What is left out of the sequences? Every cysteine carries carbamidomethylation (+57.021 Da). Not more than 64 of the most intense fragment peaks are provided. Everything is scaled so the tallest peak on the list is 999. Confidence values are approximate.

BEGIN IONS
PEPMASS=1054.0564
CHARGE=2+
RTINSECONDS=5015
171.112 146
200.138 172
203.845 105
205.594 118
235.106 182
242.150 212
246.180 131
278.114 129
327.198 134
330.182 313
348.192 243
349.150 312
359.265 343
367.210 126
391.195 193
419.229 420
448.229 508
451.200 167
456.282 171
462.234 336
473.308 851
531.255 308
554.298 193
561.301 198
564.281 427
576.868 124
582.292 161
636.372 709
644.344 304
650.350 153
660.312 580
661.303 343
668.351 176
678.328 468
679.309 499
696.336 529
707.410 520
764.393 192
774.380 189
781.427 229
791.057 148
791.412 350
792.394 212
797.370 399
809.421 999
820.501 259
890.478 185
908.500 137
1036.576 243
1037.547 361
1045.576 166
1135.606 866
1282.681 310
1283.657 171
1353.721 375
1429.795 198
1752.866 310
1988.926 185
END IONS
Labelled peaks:
y9 1135.606
y5 660.312
y3 448.229
y6 797.370
y11 1353.721
y10 1282.681
y15 1752.866
b3 242.150
b14-H2O 1429.795
y11-H2O++ 668.351
b2 171.112
Candidate peptides:
#1 VAAIDNGLAFPLKHPDSWR - secure, 99%
Calculated monoisotopic mass: 2106.1011 Da
Explained intensity: 23%
Backbone bonds with an ion: 9 of 18
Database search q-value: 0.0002
Source protein: Phosphatidylinositol 4-kinase type 2-alpha (PI4K2A, Q9BTU6)
Residues: 342-360
Taxon: Homo sapiens
Measured neutral mass: 2106.098 Da
Residues whose order the peaks leave open: V1-A2, D5-L8, P11-K13, P15-D16, S17-R19

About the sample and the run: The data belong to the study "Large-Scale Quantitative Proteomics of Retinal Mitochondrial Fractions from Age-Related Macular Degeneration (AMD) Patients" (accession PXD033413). The sample analysed here came from Homo sapiens. The sample: material: retinal pigment epithelium, organelle-enriched fraction; clinical group: early AMD (Minnesota Grading System stage 2). The digest was prepared with trypsin. Instrument of acquisition: Orbitrap Fusion Lumos.